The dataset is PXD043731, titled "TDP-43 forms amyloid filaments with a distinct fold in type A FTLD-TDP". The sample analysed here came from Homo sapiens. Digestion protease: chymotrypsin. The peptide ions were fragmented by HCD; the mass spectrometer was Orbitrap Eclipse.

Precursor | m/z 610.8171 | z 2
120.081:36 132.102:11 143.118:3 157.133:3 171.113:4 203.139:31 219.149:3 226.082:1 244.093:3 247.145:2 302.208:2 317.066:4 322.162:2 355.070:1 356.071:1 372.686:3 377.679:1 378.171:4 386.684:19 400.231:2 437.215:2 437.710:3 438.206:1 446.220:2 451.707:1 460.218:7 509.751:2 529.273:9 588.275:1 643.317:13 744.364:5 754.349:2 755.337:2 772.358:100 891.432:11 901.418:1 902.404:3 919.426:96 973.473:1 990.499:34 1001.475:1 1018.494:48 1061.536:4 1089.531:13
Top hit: RATAENEFVAL (85%); else RTAAENEFVAL (10%)
Chemical formula: C53H85N15O18
Calculated mass: 1219.6197 Da
Precursor error: -0.0 ppm
Share of listed intensity explained: 95%
Backbone bonds with an ion: 7 of 10
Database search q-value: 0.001
Assignments (first sequence):
F immonium: 120.08
y1+: 132.10
int VA-CO: 143.12
int VA: 171.11
y2+: 203.14
int FV-CO: 219.15
int EN-H2O: 226.08
int EN: 244.09
int FV: 247.15
y3+: 302.21
b6++: 322.16
b7-H2O++: 377.68
b7-NH3++: 378.17
b7++: 386.68
b4+: 400.23
b8-NH3++: 451.71
b8++: 460.22
b9++: 509.75
b5+: 529.27
b6+: 643.32
a7+: 744.36
b7-H2O+: 754.35
b7-NH3+: 755.34
b7+: 772.36
a8+: 891.43
b8-H2O+: 901.42
b8-NH3+: 902.40
b8+: 919.43
a9+: 990.50
b9-NH3+: 1001.48
b9+: 1018.49
a10+: 1061.54
b10+: 1089.53